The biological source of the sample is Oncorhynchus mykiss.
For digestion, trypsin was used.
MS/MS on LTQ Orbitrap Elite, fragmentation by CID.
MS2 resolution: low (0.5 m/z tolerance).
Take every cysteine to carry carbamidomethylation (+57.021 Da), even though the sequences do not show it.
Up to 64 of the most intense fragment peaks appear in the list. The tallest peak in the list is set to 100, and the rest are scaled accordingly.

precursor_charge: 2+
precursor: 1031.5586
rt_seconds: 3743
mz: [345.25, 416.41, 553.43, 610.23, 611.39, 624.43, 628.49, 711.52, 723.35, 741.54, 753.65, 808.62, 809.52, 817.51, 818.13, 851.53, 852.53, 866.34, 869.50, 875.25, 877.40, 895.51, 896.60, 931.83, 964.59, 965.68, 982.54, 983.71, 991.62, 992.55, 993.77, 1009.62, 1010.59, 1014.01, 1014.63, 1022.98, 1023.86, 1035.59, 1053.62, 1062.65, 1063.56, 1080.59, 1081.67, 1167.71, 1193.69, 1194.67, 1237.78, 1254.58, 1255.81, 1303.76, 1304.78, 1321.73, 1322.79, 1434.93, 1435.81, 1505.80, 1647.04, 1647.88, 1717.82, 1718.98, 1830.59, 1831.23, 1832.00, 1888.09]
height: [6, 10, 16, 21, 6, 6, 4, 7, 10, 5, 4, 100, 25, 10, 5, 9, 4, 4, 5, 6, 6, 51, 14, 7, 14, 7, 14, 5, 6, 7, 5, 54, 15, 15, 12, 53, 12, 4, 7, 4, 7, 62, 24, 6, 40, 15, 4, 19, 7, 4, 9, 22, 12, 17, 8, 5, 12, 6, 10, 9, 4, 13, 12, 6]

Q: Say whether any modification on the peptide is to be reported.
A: No, there is none to report.

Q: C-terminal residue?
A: Residue: arginine (R).

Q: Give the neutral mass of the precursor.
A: Applying (m/z − 1.00728) × 2 yields 2061.103 Da.

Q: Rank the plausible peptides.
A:
  SIIDQALQLANSPSAHALGR (prob. 99%)

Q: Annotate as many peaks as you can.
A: y(3) = 345.25 | y(4) = 416.41 | y(5) = 553.43 | y(6) = 624.43 | y(7) = 711.52 | y(8) = 808.62 | y(9) = 895.51 | y(10) = 1009.62 | y(11) = 1080.59 | y(12) = 1193.69 | y(13) = 1321.73 | y(14) = 1434.93 | y(15) = 1505.80 | y(15)^2 = 753.65 | y(16)^2 = 817.51 | y(17)^2 = 875.25 | y(18)^2 = 931.83 | b(6) = 628.49 | b(7) = 741.54 | b(8) = 869.50 | b(9) = 982.54 | b(10) = 1053.62 | b(11) = 1167.71 | b(12) = 1254.58 | b(16) = 1647.04 | b(17) = 1717.82 | b(18) = 1831.23 | b(19) = 1888.09 | y(9)-H2O = 877.40 | y(10)-H2O = 991.62 | y(10)-NH3 = 992.55 | y(11)-H2O = 1062.65 | y(11)-NH3 = 1063.56 | y(13)-H2O = 1303.76 | y(13)-NH3 = 1304.78 | b(6)-H2O = 610.23 | b(7)-H2O = 723.35 | b(8)-H2O = 851.53 | b(9)-H2O = 964.59 | b(10)-H2O = 1035.59 | b(12)-NH3 = 1237.78 | parent-H2O^2 = 1022.98 | y(8) M+1 = 809.52 | y(9) M+1 = 896.60 | b(9) M+1 = 983.71 | y(10) M+1 = 1010.59 | y(11) M+1 = 1081.67 | y(12) M+1 = 1194.67 | y(13) M+1 = 1322.79 | y(14) M+1 = 1435.81 | b(16) M+1 = 1647.88 | b(17) M+1 = 1718.98

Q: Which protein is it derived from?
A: Vitellogenin (vtg1, Q92093), residues 746 to 765; number of other genes with the same peptide: 32.

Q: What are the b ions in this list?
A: b6, b7, b8, b9, b10, b11, b12, b16, b17, b18 and b19.